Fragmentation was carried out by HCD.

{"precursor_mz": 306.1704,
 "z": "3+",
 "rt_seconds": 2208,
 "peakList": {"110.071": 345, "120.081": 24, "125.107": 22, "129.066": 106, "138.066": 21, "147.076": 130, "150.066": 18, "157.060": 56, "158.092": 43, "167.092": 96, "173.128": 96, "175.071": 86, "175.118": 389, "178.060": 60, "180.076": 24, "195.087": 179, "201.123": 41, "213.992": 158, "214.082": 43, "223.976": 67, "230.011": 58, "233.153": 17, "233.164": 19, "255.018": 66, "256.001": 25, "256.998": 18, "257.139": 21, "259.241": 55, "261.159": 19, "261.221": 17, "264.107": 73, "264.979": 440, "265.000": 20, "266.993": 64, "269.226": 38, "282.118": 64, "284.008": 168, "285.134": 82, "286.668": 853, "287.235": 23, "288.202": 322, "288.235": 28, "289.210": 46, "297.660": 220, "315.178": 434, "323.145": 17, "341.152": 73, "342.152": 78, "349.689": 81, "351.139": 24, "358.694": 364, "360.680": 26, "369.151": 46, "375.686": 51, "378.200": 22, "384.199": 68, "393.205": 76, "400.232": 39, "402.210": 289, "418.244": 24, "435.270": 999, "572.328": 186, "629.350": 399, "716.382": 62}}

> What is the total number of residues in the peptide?
Peptide length = 8 residues.

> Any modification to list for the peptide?
No reportable modification.

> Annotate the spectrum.
175.118 (y1 +R) | 288.202 (y2 +L) | 435.270 (y3 +F) | 572.328 (y4 +H) | 286.668 (y4 2+) | 629.350 (y5 +G) | 315.178 (y5 2+) | 716.382 (y6 +S) | 358.694 (y6 2+) | 402.210 (y7 2+ +S) | 201.123 (b2 +LS) | 158.092 (y1-NH3) | 418.244 (y3-NH3) | 349.689 (y6-H2O 2+) | 393.205 (y7-H2O 2+) | 173.128 (a2) | 147.076 (internal SS-CO) | 157.060 (internal SS-H2O) | 167.092 (internal GH-CO) | 175.071 (internal SS) | 195.087 (internal GH) | 233.164 (internal FL-CO) | 257.139 (internal HF-CO) | 261.159 (internal FL) | 264.107 (internal SGH-H2O) | 282.118 (internal SGH) | 285.134 (internal HF) | 342.152 (internal GHF) | 369.151 (internal SSGH) | 110.071 (imm. H) | 120.081 (imm. F)

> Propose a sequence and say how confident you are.
LSSGHFLR (99%)